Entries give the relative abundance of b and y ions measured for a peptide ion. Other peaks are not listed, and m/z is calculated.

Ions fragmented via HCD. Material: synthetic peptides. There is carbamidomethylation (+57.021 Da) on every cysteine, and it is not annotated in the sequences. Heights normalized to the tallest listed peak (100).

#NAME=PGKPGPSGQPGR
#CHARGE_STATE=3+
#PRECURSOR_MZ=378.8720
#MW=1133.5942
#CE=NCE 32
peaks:
155.081 [31] b2;
165.100 [15] y3²⁺;
175.119 [25] y1;
232.140 [17] y2;
283.176 [20] b3;
329.193 [100] y3;
349.683 [30] y7²⁺;
426.720 [70] y9²⁺;
514.273 [34] y5;
601.305 [68] y6;
755.379 [26] y8;
852.432 [37] y9
END

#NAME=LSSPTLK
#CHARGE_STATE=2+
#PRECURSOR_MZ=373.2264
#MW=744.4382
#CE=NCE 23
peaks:
147.113 [13] y1;
201.123 [30] b2;
260.197 [3] y2;
273.168 [6] y5²⁺;
458.297 [17] y4;
545.329 [71] y5;
632.361 [100] y6
END

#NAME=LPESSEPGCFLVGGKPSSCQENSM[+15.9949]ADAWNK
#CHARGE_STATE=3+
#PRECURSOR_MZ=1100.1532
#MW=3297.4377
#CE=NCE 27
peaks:
147.113 [12] y1;
211.144 [32] b2;
261.156 [38] y2;
340.187 [42] b3;
427.219 [26] b4;
447.235 [31] y3;
514.251 [15] b5;
518.272 [65] y4;
633.299 [16] y5;
643.293 [100] b6;
704.336 [11] y6;
740.346 [3] b7;
797.368 [8] b8;
851.372 [7] y7;
870.851 [36] y15²⁺;
934.899 [8] y16²⁺;
938.404 [11] y8;
957.398 [11] b9;
963.409 [9] y17²⁺;
991.920 [47] y18²⁺;
1041.454 [63] y19²⁺;
1052.447 [12] y9;
1097.996 [11] y20²⁺;
1104.467 [23] b10;
1171.531 [8] y21²⁺;
1181.028 [4] b22²⁺;
1217.551 [17] b11;
1251.546 [4] y22²⁺;
1280.057 [4] y23²⁺;
1298.062 [29] b24²⁺;
1309.548 [3] y11;
1316.619 [26] b12;
1328.583 [86] y24²⁺;
1373.641 [3] b13;
1391.094 [7] b26²⁺;
1393.104 [5] y25²⁺;
1430.662 [5] b14;
1436.620 [8] y26²⁺;
1469.578 [4] y12;
1480.136 [10] y27²⁺;
1544.658 [7] y28²⁺;
1556.610 [3] y13;
1558.757 [5] b15;
1740.695 [25] y15
END

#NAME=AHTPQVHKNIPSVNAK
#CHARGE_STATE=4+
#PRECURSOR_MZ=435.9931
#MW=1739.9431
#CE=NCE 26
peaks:
147.113 [7] y1;
209.103 [48] b2;
216.134 [1] y4²⁺;
218.150 [5] y2;
268.135 [3] b5²⁺;
308.177 [83] y6²⁺;
310.151 [22] b3;
332.193 [20] y3;
338.514 [1] b9³⁺;
369.880 [3] y10³⁺;
376.209 [7] b10³⁺;
386.198 [2] b7²⁺;
408.560 [10] b11³⁺;
431.261 [22] y4;
437.570 [4] b12³⁺;
450.246 [4] b8²⁺;
477.940 [7] y13³⁺;
485.788 [3] y9²⁺;
507.267 [19] b9²⁺;
508.607 [1] b14³⁺;
511.623 [11] y14³⁺;
518.293 [66] y5;
532.286 [7] b15³⁺;
535.262 [6] b5;
554.317 [6] y10²⁺;
563.809 [21] b10²⁺;
603.851 [4] y11²⁺;
615.346 [100] y6;
634.331 [4] b6;
655.852 [2] b12²⁺;
705.386 [3] b13²⁺;
716.407 [2] y13²⁺;
728.430 [1] y7;
762.408 [2] b14²⁺;
771.390 [1] b7;
842.473 [2] y8
END

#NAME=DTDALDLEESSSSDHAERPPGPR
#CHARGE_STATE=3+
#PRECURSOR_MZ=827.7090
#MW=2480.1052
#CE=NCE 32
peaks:
175.119 [1] y1;
217.082 [10] b2;
332.109 [32] b3;
403.146 [32] b4;
508.773 [40] y9²⁺;
516.230 [8] b5;
523.299 [10] y5;
566.286 [1] y10²⁺;
609.802 [3] y11²⁺;
631.257 [8] b6;
653.318 [4] y12²⁺;
679.400 [5] y6;
696.834 [10] y13²⁺;
740.350 [25] y14²⁺;
744.341 [1] b7;
804.872 [37] y15²⁺;
869.393 [57] y16²⁺;
925.935 [52] y17²⁺;
983.448 [100] y18²⁺;
1016.538 [7] y9;
1039.990 [46] y19²⁺;
1075.509 [16] y20²⁺;
1133.023 [15] y21²⁺
END

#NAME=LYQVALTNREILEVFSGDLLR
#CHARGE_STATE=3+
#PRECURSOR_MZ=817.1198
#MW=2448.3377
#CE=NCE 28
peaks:
175.119 [5] y1;
277.155 [22] b2;
288.203 [5] y2;
401.287 [12] y3;
404.222 [6] y7²⁺;
405.213 [54] b3;
504.282 [18] b4;
516.314 [5] y4;
530.301 [4] b9²⁺;
573.336 [43] y5;
575.319 [17] b5;
594.822 [40] b10²⁺;
651.364 [27] b11²⁺;
660.367 [61] y6;
688.403 [8] b6;
707.906 [15] b12²⁺;
772.428 [35] b13²⁺;
773.933 [4] y13²⁺;
789.451 [5] b7;
807.436 [100] y7;
821.962 [6] b14²⁺;
830.954 [16] y14²⁺;
881.478 [42] y15²⁺;
895.496 [2] b15²⁺;
906.504 [35] y8;
938.020 [48] y16²⁺;
939.012 [18] b16²⁺;
973.539 [96] y17²⁺;
1023.073 [69] y18²⁺;
1035.547 [31] y9;
1087.102 [52] y19²⁺;
1148.631 [21] y10;
1168.634 [6] y20²⁺;
1188.637 [11] b10;
1301.721 [16] b11;
1390.758 [3] y12;
1414.805 [7] b12;
1543.848 [7] b13
END

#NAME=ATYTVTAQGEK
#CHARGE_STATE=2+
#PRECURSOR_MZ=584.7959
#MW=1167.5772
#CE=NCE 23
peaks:
147.113 [8] y1;
173.092 [40] b2;
276.155 [3] y2;
333.177 [17] y3;
336.155 [11] b3;
417.222 [2] y8²⁺;
437.203 [21] b4;
461.235 [11] y4;
498.753 [90] y9²⁺;
532.273 [27] y5;
536.271 [16] b5;
549.277 [12] y10²⁺;
633.320 [100] y6;
637.319 [6] b6;
732.389 [62] y7;
833.436 [71] y8;
996.500 [45] y9
END

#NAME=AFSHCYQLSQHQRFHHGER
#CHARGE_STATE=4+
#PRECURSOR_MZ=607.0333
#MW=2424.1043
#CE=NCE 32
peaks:
175.119 [35] y1;
219.113 [17] b2;
249.625 [23] y4²⁺;
361.183 [16] y3;
473.564 [15] y11³⁺;
533.768 [30] y8²⁺;
602.298 [85] y9²⁺;
661.643 [31] y15³⁺;
666.327 [42] y10²⁺;
707.330 [18] y16³⁺;
709.843 [100] y11²⁺;
736.340 [46] y17³⁺;
766.385 [61] y12²⁺;
785.363 [18] y18³⁺;
830.414 [32] y13²⁺;
894.356 [27] b7;
911.946 [18] y14²⁺;
991.961 [69] y15²⁺
END

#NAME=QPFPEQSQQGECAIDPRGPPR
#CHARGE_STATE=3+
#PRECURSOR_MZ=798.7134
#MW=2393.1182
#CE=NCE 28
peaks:
226.119 [2] b2;
272.172 [1] y2;
340.204 [100] y6²⁺;
373.187 [6] b3;
397.717 [3] y7²⁺;
426.246 [1] y4;
454.259 [1] y8²⁺;
489.778 [2] y9²⁺;
569.793 [4] y10²⁺;
599.282 [2] b5;
634.314 [1] y11²⁺;
662.825 [12] y12²⁺;
679.400 [26] y6;
726.854 [6] y13²⁺;
727.341 [5] b6;
790.884 [12] y14²⁺;
834.400 [24] y15²⁺;
898.429 [13] y16²⁺;
962.950 [5] y17²⁺;
1011.477 [17] y18²⁺;
1085.011 [5] y19²⁺
END

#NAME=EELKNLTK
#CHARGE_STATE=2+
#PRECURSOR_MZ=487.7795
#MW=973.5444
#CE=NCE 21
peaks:
147.113 [57] y1;
248.160 [25] y2;
259.092 [63] b2;
358.737 [49] y6²⁺;
361.245 [8] y3;
372.177 [10] b3;
423.258 [42] y7²⁺;
475.287 [43] y4;
603.382 [49] y5;
614.314 [4] b5;
716.466 [100] y6;
727.398 [11] b6;
828.446 [35] b7;
845.509 [3] y7
END

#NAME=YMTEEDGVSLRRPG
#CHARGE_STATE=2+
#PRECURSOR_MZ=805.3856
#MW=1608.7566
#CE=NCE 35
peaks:
173.092 [4] y2;
295.111 [11] b2;
329.193 [6] y3;
396.159 [6] b3;
421.254 [100] y8²⁺;
478.767 [14] y9²⁺;
543.289 [10] y10²⁺;
658.334 [7] y12²⁺;
723.854 [4] y13²⁺;
841.500 [10] y8
END

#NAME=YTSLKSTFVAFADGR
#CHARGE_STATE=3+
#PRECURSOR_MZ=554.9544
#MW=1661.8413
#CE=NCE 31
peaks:
175.119 [7] y1;
232.140 [58] y2;
265.118 [14] b2;
283.140 [12] y5²⁺;
318.659 [2] y6²⁺;
347.167 [22] y3;
352.150 [2] b3;
418.204 [61] y4;
464.742 [3] b8²⁺;
465.234 [4] b4;
492.251 [1] y9²⁺;
514.277 [1] b9²⁺;
549.795 [1] b10²⁺;
565.273 [85] y5;
593.329 [3] b5;
599.814 [7] y11²⁺;
636.310 [100] y6;
656.356 [1] y12²⁺;
680.361 [3] b6;
699.872 [8] y13²⁺;
735.378 [17] y7;
750.396 [6] y14²⁺;
781.409 [8] b7;
882.447 [4] y8;
928.477 [32] b8;
983.495 [3] y9;
1027.546 [8] b9;
1070.526 [8] y10;
1098.583 [6] b10;
1198.621 [1] y11
END

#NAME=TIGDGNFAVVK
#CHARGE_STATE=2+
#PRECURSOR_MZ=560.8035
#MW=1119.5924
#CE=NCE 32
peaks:
147.113 [4] y1;
215.139 [20] b2;
246.181 [5] y2;
272.160 [2] b3;
345.250 [6] y3;
387.187 [1] b4;
416.287 [5] y4;
510.280 [1] y10²⁺;
563.355 [3] y5;
677.398 [1] y6;
705.320 [1] b7;
734.420 [12] y7;
849.446 [6] y8;
906.468 [100] y9;
1019.552 [1] y10
END

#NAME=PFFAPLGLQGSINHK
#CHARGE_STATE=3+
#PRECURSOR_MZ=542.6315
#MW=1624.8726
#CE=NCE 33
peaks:
147.113 [42] y1;
245.128 [48] b2;
328.180 [21] y6²⁺;
392.197 [31] b3;
398.215 [22] y3;
463.234 [62] b4;
560.287 [20] b5;
582.330 [64] y11²⁺;
598.331 [21] y5;
655.352 [100] y6;
673.371 [20] b6;
730.392 [88] b7;
783.411 [42] y7;
843.476 [33] b8;
953.516 [31] y9
END